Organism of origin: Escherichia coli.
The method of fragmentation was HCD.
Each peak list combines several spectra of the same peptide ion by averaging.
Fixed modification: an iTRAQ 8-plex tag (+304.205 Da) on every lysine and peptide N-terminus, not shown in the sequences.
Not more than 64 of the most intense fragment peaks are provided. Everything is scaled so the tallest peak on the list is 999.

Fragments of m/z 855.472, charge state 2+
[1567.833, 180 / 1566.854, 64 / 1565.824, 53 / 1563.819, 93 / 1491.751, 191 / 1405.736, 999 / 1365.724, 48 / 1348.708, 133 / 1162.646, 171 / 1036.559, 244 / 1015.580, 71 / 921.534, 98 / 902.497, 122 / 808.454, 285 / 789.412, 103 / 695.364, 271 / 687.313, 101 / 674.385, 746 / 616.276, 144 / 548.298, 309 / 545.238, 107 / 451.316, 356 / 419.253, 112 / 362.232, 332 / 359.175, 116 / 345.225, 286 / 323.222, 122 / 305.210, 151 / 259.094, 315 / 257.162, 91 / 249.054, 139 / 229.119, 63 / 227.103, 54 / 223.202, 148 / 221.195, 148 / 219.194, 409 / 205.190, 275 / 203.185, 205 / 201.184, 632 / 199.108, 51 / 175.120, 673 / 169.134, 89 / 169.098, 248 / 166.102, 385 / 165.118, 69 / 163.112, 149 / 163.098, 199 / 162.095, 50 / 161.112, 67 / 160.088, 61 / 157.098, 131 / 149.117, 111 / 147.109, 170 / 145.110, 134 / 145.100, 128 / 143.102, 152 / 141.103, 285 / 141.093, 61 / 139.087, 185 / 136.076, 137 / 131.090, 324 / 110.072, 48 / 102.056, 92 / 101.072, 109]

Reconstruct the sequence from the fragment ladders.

For the precursor at m/z 855.472 in charge state 2+, the neutral mass is 1708.929 Da.

y ions, from the C-terminus, starting at water plus a proton (19.018):
y1 175.120: +156.102 = R
y3 345.225: +170.105 = a mass that would fit A + V, or G + L/I
y? 674.385: +329.160 = residues left unassigned
y? 789.412: +115.027 = D
y? 902.497: +113.085 = L/I
y? 1015.580: +113.083 = L/I
y? 1162.646: +147.066 = F
y? 1348.708: +186.062 = a mass that would fit W, or A + D, or E + G
Beyond the last y ion, up to the whole peptide (MH+): 361.23 = G with the terminal +304.21

b ions read from the N-terminal end; the starting point is a proton (1.007):
b1 362.232: +361.225 = G with the terminal +304.21
b2 419.253: +57.021 = G
b3 548.298: +129.045 = E
b4 695.364: +147.066 = F
b5 808.454: +113.090 = L/I
b6 921.534: +113.080 = L/I
b7 1036.559: +115.025 = D
b? 1365.724: +329.165 = residues left unassigned
From the end of the b ladder to the whole peptide (MH+, less water): 326.20 = residues left unassigned

So far the sequence reads GGEFLLD[gap 329.165][gap 170.105]R, with masses in place of the unread parts. L is written for L/I.

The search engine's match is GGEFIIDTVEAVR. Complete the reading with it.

- TVE: calculated 329.159, observed 329.165
- AV: calculated 170.106, observed 170.105
Peptide mass: 1708.930 Da (calculated).

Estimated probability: 0.99
Fragment matches:
102.056  immonium E
175.120  y1
257.162  y2-17
305.210  whole tag
345.225  y3
362.232  b1
419.253  b2
548.298  b3
674.385  y6
695.364  b4
789.412  y7
808.454  b5
902.497  y8
921.534  b6
1015.580  y9
1036.559  b7
1162.646  y10
1348.708  y12
1365.724  b10